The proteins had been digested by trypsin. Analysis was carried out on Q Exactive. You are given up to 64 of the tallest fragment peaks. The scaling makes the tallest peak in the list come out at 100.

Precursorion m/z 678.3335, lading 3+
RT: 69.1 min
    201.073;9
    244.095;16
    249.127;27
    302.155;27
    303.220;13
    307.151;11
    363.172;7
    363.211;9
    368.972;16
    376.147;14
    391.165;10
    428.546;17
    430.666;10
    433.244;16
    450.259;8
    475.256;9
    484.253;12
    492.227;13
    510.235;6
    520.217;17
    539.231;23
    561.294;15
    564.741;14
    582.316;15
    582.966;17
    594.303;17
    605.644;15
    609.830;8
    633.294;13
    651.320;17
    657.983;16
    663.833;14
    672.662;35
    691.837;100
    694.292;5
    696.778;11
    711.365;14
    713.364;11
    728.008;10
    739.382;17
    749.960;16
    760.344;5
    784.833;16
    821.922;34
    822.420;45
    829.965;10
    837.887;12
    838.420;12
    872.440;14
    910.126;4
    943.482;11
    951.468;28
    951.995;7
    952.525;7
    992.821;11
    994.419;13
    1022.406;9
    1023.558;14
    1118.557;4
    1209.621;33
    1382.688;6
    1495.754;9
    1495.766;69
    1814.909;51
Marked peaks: 201.073 is b2-H2O, 363.172 is a4, 391.165 is b4, 433.244 is int. ATFI, 520.217 is b5-H2O, 605.644 is y16³⁺, 633.294 is b6-H2O, 651.320 is b6, 672.662 is precursor-NH3³⁺, 691.837 is y12²⁺, 739.382 is y13-H2O²⁺, 821.922 is y14²⁺, 822.420 is y14²⁺ M+1, 838.420 is y6, 872.440 is y15²⁺, 951.468 is y17²⁺, 994.419 is b10-NH3, 1382.688 is y12, 1495.754 is y13, 1814.909 is y16
Best candidate: MSATFIGN[+0.9840]STAIQEMFKR, probability 80%
Neutral mass: 2031.979 Da